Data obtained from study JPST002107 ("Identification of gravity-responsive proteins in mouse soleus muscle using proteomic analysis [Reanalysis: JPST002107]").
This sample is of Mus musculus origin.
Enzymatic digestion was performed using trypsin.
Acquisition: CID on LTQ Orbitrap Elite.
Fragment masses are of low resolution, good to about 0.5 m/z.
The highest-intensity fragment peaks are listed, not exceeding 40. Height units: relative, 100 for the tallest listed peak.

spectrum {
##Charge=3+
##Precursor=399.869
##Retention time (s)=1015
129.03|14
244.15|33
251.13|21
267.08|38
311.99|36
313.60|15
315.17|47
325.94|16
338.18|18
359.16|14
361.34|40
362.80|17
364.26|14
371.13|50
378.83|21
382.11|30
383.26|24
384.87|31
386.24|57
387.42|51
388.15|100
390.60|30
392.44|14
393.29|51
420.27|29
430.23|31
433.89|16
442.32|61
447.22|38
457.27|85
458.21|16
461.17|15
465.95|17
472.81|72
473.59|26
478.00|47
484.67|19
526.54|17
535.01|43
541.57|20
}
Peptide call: [Carbamidomethyl]-VSADAREQHK, probability 60%
Identified fragments: y7^2 = 442.32; y8^2 = 478.00; b3 = 315.17; b2 = 244.15; y6^2 = 384.87; b4 = 430.23; b9^2 = 526.54; a1 or y1-H2O = 129.03